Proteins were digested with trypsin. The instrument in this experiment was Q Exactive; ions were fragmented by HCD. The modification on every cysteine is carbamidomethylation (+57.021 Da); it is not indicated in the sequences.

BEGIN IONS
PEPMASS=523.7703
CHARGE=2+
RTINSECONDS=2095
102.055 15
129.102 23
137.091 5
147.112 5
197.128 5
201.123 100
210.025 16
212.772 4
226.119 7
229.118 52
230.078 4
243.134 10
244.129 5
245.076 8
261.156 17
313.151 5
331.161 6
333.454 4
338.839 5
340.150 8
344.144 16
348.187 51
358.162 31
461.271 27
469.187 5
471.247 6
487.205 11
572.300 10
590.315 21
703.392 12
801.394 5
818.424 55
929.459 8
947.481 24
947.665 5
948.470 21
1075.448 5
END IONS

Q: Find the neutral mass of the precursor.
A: 1045.526 Da, found by subtracting 1.00728 from the m/z and multiplying the difference by 2.

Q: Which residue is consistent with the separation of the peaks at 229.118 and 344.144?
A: With a residue mass of 115.027, aspartate (D) matches the gap of 115.026.

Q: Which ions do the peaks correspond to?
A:
ion	m/z
y1	147.112
y2	261.156
y3	348.187
y4	461.271
y5	590.315
y6	703.392
y7	818.424
b2	229.118
b3	344.144
y1-18	129.102
y2-17	244.129
y3-17	331.161
y5-18	572.300
y7-17	801.394
y8-18	929.459
a2	201.123
int LE	243.134
int ED	245.076
int EDL-18	340.150
int EDL	358.162
int DLEI	471.247
int EDLE	487.205
imm E	102.055

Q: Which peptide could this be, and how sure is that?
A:
1. VEDLEISNK | 99%

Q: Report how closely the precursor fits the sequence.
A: m/z calculated: 523.7719. Resulting error: -3.0 ppm.

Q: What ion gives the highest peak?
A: m/z 201.123 is labelled a2, which refers to the first 2 residues (VE), charge 1+, minus CO.

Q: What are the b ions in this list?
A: b2 and b3.